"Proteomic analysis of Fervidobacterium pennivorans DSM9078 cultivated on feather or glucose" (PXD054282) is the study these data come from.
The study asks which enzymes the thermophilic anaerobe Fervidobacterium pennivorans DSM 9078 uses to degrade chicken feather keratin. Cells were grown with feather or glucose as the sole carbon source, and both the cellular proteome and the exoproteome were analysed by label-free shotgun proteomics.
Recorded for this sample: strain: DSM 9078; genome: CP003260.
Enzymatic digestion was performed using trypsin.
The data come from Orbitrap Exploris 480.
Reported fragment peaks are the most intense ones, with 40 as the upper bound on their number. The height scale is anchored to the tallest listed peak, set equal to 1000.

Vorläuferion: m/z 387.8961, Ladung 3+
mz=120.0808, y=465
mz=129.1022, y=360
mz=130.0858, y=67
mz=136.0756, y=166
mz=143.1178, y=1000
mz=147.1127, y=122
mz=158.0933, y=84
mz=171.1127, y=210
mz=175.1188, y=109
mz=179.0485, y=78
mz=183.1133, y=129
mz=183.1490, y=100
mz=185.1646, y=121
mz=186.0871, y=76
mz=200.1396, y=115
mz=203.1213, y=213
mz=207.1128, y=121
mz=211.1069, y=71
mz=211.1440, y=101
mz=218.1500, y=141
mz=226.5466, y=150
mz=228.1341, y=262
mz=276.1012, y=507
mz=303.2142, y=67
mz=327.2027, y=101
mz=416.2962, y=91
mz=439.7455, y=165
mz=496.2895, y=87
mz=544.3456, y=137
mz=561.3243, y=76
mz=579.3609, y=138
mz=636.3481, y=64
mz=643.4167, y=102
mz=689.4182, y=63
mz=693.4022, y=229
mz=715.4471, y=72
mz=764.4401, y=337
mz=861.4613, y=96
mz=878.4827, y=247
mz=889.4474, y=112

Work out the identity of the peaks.
147.1127 is y1 +K, 303.2142 is y2 +R, 416.2962 is y3 +L, 579.3609 is y4 +Y, 693.4022 is y5 +N, 764.4401 is y6 +A, 878.4827 is y7 +N, 439.7455 is y7++, 496.2895 is y8++ +L, 171.1127 is b2 +AV, 129.1022 is y1-H2O, 130.0858 is y1-NH3, 200.1396 is y3-NH3++, 861.4613 is y7-NH3, 143.1178 is a2, 158.0933 is internal NA-CO, 186.0871 is internal NA, 228.1341 is internal LN, 327.2027 is internal VLN, 136.0756 is imm Y

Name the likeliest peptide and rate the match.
{"AVLNANYLRK": "99%"}

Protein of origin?
Probable glycine dehydrogenase (decarboxylating) subunit 2 (gcvPB, H9UCE6), residues 347 to 356.

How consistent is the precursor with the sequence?
Theoretical m/z 387.8961; mass error -0.1 ppm.